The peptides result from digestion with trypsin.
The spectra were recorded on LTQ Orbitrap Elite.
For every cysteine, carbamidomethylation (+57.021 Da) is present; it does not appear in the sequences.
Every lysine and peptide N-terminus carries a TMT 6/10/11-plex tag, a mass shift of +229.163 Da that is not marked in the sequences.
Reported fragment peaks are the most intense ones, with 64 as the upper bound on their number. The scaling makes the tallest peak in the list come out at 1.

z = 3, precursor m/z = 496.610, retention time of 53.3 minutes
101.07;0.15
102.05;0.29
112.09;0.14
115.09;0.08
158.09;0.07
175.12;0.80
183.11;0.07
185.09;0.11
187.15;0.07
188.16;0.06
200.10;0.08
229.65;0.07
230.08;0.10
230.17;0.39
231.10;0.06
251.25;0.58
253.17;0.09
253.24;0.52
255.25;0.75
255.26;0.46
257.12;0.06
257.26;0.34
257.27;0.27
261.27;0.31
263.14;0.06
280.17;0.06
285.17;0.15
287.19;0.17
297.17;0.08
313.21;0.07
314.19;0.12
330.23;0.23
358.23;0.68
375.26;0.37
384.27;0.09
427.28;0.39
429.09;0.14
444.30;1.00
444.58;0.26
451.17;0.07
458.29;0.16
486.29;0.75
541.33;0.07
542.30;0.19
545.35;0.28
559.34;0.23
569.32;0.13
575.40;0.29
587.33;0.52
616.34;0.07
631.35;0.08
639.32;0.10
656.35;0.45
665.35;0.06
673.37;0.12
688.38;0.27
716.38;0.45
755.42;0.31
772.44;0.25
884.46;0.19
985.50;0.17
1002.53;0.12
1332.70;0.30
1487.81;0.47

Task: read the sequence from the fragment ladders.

The uncharged mass of the precursor at m/z 496.610 (3+) is 1486.808 Da.

y ladder (C-terminus first), start = water + proton (19.018):
y1 175.12: +156.10 = R
y3 444.30: +269.18 = a gap (could be L/I + R, in either order)
y5 673.37: +229.07 = a gap (could be D + N, in either order)
y6 772.44: +99.07 = V
y8 1002.53: +230.09 = a gap (could be E + T, or M + V, in either order)
Last y ion to whole peptide (MH+): 485.29 = maybe Q + Q, after taking off the terminal +229.16

The b-ion series, read from the N-terminus, with a start of 1.007 (one proton):
b1 287.19: +286.18 = G with the terminal +229.16
b2 358.23: +71.04 = A
b3 486.29: +128.06 = Q
b4 587.33: +101.04 = T
b5 716.38: +129.05 = E

Together the steps give GAQTEV[229.07 Da][269.18 Da]R, with each open stretch written as its mass.

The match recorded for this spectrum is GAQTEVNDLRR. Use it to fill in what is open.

- ND: calculated 229.070, observed 229.07
- LR: calculated 269.185, observed 269.18
Calculated mass 1486.805 Da; observed 1486.808 Da.

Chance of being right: 99%
Explained peaks: 101.07 = immonium Q; 102.05 = immonium E; 112.09 = immonium R-NH3; 158.09 = y1-NH3; 175.12 = y1; 200.10 = internal AQ; 230.08 = internal ND; 230.17 = tag ion; 231.10 = internal TE; 280.17 = y4^2+; 287.19 = b1; 313.21 = y2-H2O; 314.19 = y2-NH3; 330.23 = a2; 358.23 = b2; 427.28 = y3-NH3; 444.30 = y3; 458.29 = a3; 486.29 = b3; 542.30 = y4-NH3; 559.34 = a4; 569.32 = b4-H2O; 587.33 = b4; 656.35 = y5-NH3; 673.37 = y5; 688.38 = a5; 716.38 = b5; 755.42 = y6-NH3; 772.44 = y6; 884.46 = y7-NH3; 985.50 = y8-NH3; 1002.53 = y8; 1487.81 = parent